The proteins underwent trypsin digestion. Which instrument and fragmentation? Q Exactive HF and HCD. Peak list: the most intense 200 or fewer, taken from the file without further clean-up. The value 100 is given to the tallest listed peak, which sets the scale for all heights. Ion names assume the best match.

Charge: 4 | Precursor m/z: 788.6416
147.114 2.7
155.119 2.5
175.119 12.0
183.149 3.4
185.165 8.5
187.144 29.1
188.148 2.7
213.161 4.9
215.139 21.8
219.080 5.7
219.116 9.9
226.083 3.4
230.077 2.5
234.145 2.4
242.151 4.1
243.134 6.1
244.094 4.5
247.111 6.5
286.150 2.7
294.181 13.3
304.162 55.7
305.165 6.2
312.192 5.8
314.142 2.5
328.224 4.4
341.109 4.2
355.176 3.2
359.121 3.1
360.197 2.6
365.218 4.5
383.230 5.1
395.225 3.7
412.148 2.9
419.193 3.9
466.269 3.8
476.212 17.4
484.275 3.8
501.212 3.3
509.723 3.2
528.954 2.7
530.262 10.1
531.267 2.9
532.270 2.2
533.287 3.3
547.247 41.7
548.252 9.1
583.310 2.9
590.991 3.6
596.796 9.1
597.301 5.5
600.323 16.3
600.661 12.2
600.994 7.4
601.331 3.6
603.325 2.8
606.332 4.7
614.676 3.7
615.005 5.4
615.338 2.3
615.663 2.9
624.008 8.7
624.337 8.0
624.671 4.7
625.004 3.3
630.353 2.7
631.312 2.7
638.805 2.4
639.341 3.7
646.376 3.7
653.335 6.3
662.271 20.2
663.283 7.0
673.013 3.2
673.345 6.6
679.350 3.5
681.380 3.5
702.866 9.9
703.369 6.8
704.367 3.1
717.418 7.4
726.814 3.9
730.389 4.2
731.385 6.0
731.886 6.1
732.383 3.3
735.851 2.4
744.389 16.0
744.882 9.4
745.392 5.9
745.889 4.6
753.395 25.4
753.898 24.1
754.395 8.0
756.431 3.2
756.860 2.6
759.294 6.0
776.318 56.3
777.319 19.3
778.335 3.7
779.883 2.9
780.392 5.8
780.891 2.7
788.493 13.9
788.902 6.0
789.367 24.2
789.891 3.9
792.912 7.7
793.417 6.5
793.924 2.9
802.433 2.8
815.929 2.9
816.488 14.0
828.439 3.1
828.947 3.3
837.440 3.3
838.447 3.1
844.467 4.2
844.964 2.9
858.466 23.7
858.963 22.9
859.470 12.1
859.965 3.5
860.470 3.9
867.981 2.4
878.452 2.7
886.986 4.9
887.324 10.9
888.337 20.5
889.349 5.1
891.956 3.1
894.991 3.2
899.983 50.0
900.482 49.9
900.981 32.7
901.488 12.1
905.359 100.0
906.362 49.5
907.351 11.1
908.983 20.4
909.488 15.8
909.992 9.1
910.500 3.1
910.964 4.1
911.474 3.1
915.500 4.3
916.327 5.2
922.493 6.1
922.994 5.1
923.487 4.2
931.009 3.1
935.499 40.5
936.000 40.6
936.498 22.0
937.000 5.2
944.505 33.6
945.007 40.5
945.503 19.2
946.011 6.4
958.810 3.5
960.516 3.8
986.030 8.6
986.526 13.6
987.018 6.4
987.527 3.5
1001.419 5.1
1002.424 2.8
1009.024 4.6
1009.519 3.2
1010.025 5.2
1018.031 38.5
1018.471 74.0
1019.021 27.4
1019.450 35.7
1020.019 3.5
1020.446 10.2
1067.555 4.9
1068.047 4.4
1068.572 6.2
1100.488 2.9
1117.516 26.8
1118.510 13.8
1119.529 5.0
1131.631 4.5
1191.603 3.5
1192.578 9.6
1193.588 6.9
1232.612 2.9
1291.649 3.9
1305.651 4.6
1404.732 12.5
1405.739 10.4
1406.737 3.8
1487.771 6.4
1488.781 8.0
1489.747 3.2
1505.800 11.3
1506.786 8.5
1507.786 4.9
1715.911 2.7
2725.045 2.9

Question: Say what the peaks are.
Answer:
175.119	y1
304.162	y2
419.193	y3
476.212	y4
547.247	y5
662.271	y6
776.318	y7
905.359	y8
509.723	y9 2+
1117.516	y10
215.139	b2
328.224	b3
603.325	b5
1192.578	b10
596.796	b10 2+
1305.651	b11
653.335	b11 2+
1404.732	b12
702.866	b12 2+
1505.800	b13
753.395	b13 2+
1715.911	b15
858.466	b15 2+
908.983	b16 2+
606.332	b16 3+
944.505	b17 2+
1018.031	b18 2+
1067.555	b19 2+
286.150	y2-H2O
759.294	y7-NH3
888.337	y8-NH3
1001.419	y9-NH3
501.212	y9-NH3 2+
1100.488	y10-NH3
1487.771	b13-H2O
744.389	b13-H2O 2+
792.912	b14-H2O 2+
899.983	b16-H2O 2+
935.499	b17-H2O 2+
1009.024	b18-H2O 2+
187.144	a2
185.165	int(IV-CO)
213.161	int(IV)
219.080	int(AM[+15.9949])
219.116	int(M[+15.9949]V-CO)
226.083	int(EN-H2O)
230.077	int(ND)
242.151	int(LQ)
243.134	int(IE)
244.094	int(EN)
247.111	int(M[+15.9949]V)
294.181	int(TPL-H2O)
312.192	int(TPL)
341.109	int(END-H2O)
359.121	int(END)
360.197	int(M[+15.9949]VI)
383.230	int(PLTA)
530.262	int(PLTAM[+15.9949])
188.148	a2 isotope
305.165	y2 isotope
531.267	int(PLTAM[+15.9949]) isotope
548.252	y5 isotope
597.301	b10 2+ isotope
703.369	b12 2+ isotope
753.898	b13 2+ isotope
754.395	b13 2+ 2nd isotope
777.319	y7 isotope
793.417	b14-H2O 2+ isotope
793.924	b14-H2O 2+ 2nd isotope
858.963	b15 2+ isotope
859.470	b15 2+ 2nd isotope
859.965	b15 2+ 3rd isotope
900.482	b16-H2O 2+ isotope
900.981	b16-H2O 2+ 2nd isotope
901.488	b16-H2O 2+ 3rd isotope
906.362	y8 isotope
909.488	b16 2+ isotope
909.992	b16 2+ 2nd isotope
910.500	b16 2+ 3rd isotope
936.000	b17-H2O 2+ isotope
936.498	b17-H2O 2+ 2nd isotope
937.000	b17-H2O 2+ 3rd isotope
945.007	b17 2+ isotope
945.503	b17 2+ 2nd isotope
946.011	b17 2+ 3rd isotope
1002.424	y9-NH3 isotope
1009.519	b18-H2O 2+ isotope
1010.025	b18-H2O 2+ 2nd isotope
1118.510	y10 isotope
1193.588	b10 isotope
1405.739	b12 isotope
1406.737	b12 2nd isotope
1488.781	b13-H2O isotope

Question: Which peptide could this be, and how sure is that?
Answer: TILQM[+15.9949]SLDHHIVTPLTAM[+15.9949]VIENDAGDER
Probability correct: 0.99

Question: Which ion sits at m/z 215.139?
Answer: m/z 215.139, ion b2, the first 2 residues (TI), charge 1+.

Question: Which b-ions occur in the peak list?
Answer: b2, b3, b5, b10, b11, b12, b13, b15, b16, b17, b18 and b19.